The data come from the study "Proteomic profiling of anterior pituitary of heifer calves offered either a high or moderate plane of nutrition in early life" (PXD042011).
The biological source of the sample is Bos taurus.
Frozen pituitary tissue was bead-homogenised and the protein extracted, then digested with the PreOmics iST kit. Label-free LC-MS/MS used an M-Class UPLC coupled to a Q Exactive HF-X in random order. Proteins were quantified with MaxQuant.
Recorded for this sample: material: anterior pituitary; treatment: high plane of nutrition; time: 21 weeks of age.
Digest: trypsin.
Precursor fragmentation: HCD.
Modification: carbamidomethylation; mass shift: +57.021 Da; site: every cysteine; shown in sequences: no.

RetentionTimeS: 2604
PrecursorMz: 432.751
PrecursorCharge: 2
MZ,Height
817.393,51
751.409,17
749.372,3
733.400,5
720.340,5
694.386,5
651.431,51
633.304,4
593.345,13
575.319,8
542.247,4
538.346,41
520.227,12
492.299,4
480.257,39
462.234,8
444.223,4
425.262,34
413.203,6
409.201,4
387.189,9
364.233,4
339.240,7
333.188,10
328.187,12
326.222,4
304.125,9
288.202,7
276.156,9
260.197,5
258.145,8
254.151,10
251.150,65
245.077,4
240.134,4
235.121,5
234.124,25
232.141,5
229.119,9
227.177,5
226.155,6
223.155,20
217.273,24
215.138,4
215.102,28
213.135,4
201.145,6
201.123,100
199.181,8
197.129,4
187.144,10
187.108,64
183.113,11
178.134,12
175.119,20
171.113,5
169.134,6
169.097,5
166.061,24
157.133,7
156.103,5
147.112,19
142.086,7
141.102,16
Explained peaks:
y1 +R 175.119
y3 +GT 333.188
y4 +F 480.257
y5 +I 593.345
y6 +T 694.386
y7 +G 751.409
b2 +LG 171.113
y7-H2O 733.400
b3-H2O 254.151
Likeliest peptide: LGTIFGTR
Certainty: high
PTMs: none
Elemental formula: C39H65N11O11
Theoretical neutral mass: 863.4865 Da
Intensity explained: 13%
Bond coverage: 6 of 7
Order not shown by the fragments: G6-T7
Probable second peptide in the scan: DVLLHLR, 2+, precursor 433.27. Ions: b2 215.102, y2 288.202, b3 328.187, y3 425.262, y4 538.346, y5 651.431